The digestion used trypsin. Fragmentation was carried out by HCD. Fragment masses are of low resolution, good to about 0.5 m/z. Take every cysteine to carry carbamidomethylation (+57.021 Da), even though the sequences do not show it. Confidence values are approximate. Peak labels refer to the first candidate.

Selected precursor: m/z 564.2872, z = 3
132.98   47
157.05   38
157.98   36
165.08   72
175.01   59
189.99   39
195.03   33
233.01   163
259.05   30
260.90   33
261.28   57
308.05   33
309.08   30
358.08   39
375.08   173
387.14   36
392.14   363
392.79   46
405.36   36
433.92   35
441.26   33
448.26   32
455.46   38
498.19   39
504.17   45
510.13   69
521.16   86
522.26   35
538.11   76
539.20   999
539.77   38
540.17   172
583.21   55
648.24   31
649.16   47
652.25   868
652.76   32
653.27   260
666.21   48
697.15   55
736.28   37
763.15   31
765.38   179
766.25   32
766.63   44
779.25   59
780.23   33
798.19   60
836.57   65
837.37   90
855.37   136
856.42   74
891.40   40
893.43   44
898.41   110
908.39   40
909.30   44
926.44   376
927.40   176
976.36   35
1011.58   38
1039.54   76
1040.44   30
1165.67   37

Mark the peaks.
175.01 y1 +R | 392.14 y3 +CG | 539.20 y4 +F | 652.25 y5 +L | 765.38 y6 +I | 893.43 y8 +GA | 1165.67 y11 +GNT | 855.37 b8 | 926.44 b9 +A | 1039.54 b10 +I | 157.05 y1-H2O | 375.08 y3-NH3 | 521.16 y4-H2O | 837.37 b8-H2O | 908.39 b9-H2O | 233.01 a2 | 898.41 a9 | 766.25 y6+i | 856.42 b8+i | 927.40 b9+i | 1040.44 b10+i

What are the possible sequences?
  FIQHGNTGAILFCGR | high, 99%

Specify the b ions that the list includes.
b8, b9 and b10.

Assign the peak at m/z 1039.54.
Peak m/z 1039.54 -> b10: the first 10 residues (FIQHGNTGAI), charge 1+.

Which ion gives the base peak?
m/z 539.20, ion y4, the last 4 residues (FCGR), charge 1+.

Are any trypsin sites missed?
No.